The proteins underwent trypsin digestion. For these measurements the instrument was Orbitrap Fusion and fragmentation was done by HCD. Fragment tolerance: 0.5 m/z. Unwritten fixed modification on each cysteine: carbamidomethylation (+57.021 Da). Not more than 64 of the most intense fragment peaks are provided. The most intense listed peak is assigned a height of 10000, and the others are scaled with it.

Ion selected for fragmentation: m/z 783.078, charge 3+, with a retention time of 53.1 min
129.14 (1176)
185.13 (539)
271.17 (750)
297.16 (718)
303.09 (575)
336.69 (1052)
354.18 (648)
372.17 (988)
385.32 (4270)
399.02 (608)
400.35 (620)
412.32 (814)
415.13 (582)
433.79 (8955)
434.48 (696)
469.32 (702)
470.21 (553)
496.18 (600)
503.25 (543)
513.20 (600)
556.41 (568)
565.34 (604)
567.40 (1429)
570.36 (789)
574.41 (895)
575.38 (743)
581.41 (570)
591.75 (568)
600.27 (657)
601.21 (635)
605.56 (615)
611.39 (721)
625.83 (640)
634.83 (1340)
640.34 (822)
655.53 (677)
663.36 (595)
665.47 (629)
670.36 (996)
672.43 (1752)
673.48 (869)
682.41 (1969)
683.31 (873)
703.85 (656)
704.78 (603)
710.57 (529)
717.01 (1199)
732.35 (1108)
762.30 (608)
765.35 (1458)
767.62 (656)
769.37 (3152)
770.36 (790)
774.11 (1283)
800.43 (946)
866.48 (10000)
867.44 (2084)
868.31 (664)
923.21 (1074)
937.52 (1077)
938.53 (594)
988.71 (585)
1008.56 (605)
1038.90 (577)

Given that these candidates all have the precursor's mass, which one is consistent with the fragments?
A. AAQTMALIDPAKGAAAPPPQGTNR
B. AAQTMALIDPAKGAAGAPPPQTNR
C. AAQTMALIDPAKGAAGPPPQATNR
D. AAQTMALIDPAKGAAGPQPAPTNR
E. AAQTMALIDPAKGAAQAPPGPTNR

A.

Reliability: 99%
Fragment assignments: [(336.69, "y(6)++"), (354.18, "b(4)-H2O+"), (372.17, "b(4)+"), (385.32, "y(7)++"), (433.79, "y(8)++"), (469.32, "y(9)++"), (503.25, "b(5)+"), (574.41, "b(6)+"), (634.83, "b(13)++"), (670.36, "b(14)++ or b(7)-NH3+"), (672.43, "y(6)+"), (673.48, "y(6)+ 13C"), (717.01, "y(15)++"), (732.35, "b(16)-H2O++"), (769.37, "y(7)+"), (770.36, "y(7)+ 13C"), (800.43, "b(8)+"), (866.48, "y(8)+"), (867.44, "y(8)+ 13C"), (923.21, "y(19)++"), (937.52, "y(9)+"), (938.53, "y(9)+ 13C"), (988.71, "y(20)++"), (1008.56, "y(10)+")]